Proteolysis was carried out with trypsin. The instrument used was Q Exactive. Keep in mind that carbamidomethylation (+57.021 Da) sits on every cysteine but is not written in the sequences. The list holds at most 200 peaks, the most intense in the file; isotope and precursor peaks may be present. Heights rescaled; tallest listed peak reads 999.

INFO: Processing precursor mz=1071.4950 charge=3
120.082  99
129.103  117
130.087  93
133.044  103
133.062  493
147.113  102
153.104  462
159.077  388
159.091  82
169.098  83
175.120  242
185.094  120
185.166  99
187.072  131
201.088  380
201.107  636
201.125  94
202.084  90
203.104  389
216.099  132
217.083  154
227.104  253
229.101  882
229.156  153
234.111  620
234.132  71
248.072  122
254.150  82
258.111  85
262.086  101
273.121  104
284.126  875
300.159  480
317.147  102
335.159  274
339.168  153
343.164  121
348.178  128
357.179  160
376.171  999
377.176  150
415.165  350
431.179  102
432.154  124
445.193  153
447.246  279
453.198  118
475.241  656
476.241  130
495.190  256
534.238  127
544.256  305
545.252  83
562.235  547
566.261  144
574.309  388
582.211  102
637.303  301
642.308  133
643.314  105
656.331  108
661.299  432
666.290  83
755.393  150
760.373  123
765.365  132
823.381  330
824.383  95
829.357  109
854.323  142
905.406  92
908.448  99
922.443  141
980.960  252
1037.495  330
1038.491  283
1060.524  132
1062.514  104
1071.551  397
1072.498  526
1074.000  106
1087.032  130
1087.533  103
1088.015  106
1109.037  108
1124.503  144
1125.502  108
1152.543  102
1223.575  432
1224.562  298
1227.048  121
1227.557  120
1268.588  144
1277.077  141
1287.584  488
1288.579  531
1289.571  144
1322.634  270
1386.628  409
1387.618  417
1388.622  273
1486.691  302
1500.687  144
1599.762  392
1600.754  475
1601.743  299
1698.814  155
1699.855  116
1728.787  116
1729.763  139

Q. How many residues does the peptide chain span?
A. The peptide is 29 residues long.

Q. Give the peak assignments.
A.
ion	m/z
immonium F	120.082
immonium C(cam)	133.044
y1	133.062
a2	159.077
b2	187.072
y2-H2O	216.099
y2-NH3	217.083
y2	234.111
internal-SNA	273.121
b3	284.126
y3-H2O	317.147
y3	335.159
internal-VNE	343.164
internal-PMF	376.171
internal-PMF isotope	377.176
b4	415.165
internal-SDLD	431.179
internal-PMFV	475.241
internal-PMFV isotope	476.241
y4	495.190
a5	534.238
b5	562.235
internal-PMFVV	574.309
y5	582.211
b6	661.299
b7	760.373
y8	854.323
b19 2+	1074.000
b22 2+	1223.575
y22 2+	1227.048
y22 2+ isotope	1227.557
b15-H2O	1698.814

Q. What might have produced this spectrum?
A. DAPMFVVGVNEHEYKSDLDIVSNASCTTN - firm

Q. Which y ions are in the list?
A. y1, y2, y3, y4, y5, y8 and y22.

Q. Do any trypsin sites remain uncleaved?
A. After K15; 1 in total.